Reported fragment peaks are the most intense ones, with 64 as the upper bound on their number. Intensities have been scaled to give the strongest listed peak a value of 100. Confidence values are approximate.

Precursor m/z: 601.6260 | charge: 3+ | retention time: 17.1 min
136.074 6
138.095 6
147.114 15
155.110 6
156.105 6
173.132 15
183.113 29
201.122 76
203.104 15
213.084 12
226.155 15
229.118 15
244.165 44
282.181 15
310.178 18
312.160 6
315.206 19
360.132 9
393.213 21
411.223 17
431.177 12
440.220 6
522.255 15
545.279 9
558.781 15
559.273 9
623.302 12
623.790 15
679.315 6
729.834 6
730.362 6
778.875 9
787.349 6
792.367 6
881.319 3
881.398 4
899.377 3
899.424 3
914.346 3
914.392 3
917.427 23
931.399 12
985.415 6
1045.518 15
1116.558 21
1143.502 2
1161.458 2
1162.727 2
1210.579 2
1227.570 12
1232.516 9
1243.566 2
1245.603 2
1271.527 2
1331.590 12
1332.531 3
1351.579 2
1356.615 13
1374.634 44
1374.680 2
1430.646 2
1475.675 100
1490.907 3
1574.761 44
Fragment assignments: y1 +K (147.114), y2 +P (244.165), y3 +A (315.206), y8 (917.427), y9 +K (1045.518), y10 +A (1116.558), y10 2+ (558.781), y11 +E (1245.603), y11 2+ (623.302), y12 +E (1374.634), y13 +T (1475.675), y14 +V (1574.761), b2 +EV (229.118), y2-H2O (226.155), y8-H2O (899.424), y11-H2O (1227.570), y12-H2O (1356.615), y12-NH3 2+ (679.315), y13-NH3 2+ (729.834), y14-H2O 2+ (778.875), b3-H2O (310.178), b4-H2O (411.223), a2 (201.122), int TEEA (431.177)
Peptide call: EVVTEEAKEENTEAPK
Match confidence: 0.99
Other candidates: nothing close
Precursor mass error: -1.1 ppm; Explained intensity: 65%; Bond coverage: 10 of 15; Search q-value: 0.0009; Protein's organism: Cicer arietinum; Precursor neutral mass: 1801.856 Da; Residues the ladder does not order: E1-V2, E9-E13

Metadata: Sample species: Cicer arietinum. Conditions of this sample: material: seed; extract: TiO2 phosphopeptide enrichment. The digest was prepared with trypsin. Recorded on TripleTOF 6600.